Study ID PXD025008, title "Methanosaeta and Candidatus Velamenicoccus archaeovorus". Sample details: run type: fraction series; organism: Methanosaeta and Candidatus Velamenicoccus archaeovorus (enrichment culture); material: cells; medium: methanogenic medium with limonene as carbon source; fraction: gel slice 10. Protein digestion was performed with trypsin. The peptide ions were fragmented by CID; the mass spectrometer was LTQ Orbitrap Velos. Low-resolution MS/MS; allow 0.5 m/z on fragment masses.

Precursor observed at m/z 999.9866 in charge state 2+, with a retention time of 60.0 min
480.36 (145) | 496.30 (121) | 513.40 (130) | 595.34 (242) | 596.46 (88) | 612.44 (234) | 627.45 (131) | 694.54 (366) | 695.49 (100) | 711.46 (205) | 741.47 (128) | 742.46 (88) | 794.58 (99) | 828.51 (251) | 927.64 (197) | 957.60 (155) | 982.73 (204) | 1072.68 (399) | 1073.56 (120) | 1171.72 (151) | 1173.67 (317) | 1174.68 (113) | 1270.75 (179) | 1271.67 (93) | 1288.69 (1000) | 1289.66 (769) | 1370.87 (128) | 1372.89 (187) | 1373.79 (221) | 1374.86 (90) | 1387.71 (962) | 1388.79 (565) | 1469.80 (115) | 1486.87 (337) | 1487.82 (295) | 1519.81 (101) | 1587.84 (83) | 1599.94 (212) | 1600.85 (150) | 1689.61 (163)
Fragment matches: 480.36 -> y4, 496.30 -> b5-NH3, 513.40 -> b5, 595.34 -> b6-NH3, 596.46 -> b6-NH3 M+1, 612.44 -> b6, 627.45 -> y5, 694.54 -> b7-NH3 or y12²⁺, 711.46 -> b7, 741.47 -> y6, 828.51 -> y7, 927.64 -> b9, 957.60 -> y8, 1072.68 -> y9, 1073.56 -> y9 M+1, 1171.72 -> b11, 1173.67 -> y10, 1174.68 -> y10 M+1, 1270.75 -> y11-H2O, 1288.69 -> y11, 1289.66 -> y11 M+1, 1387.71 -> y12, 1388.79 -> y12 M+1, 1469.80 -> y13-NH3, 1486.87 -> y13, 1487.82 -> y13 M+1, 1519.81 -> b14, 1599.94 -> y14, 1600.85 -> y14 M+1
Sequence: GNEVLVVDTDESNFGLYK
P(correct): 99%
Precursor error: +0.2 ppm
Backbone bonds with an ion: 11 of 17
Observed mass: 1997.959 Da